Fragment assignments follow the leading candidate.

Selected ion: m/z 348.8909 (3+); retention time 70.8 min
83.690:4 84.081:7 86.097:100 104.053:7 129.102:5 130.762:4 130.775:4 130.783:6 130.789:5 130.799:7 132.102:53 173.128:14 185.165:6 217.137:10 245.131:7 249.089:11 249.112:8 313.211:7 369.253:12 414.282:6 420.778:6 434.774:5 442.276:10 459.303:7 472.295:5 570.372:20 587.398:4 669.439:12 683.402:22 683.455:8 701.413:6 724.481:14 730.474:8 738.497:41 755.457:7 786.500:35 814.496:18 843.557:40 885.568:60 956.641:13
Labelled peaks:
132.102 y1 +L
442.276 b4
570.372 b5 +K
701.413 b6 +M
814.496 b7 +L
683.402 b6-H2O
414.282 a4
786.500 a7
472.295 int KMLV
84.081 imm. K-NH3
86.097 imm. L/I
104.053 imm. M
Proposed peptide: TRAIKMLVL
Reliability: near certain
Other candidates: none
Modifications: none
Elemental formula: C47H89N13O11S
Calculated monoisotopic mass: 1043.6525 Da
Precursor mass error: -1.6 ppm
Share of listed intensity explained: 47%
Cleavages seen: 5 of 8
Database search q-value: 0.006
Organism: Homo sapiens
Measured neutral mass: 1043.651 Da

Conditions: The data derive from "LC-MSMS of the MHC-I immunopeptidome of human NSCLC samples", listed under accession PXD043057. Sample organism: Homo sapiens. Sample details: material: lung tumor tissue; clinical group: non-small cell lung carcinoma; extract: MHC class I immunoprecipitation (W6/32), eluted peptides. A protease was not used on the sample before the peptides were measured. The mass spectrometer was orbitrap.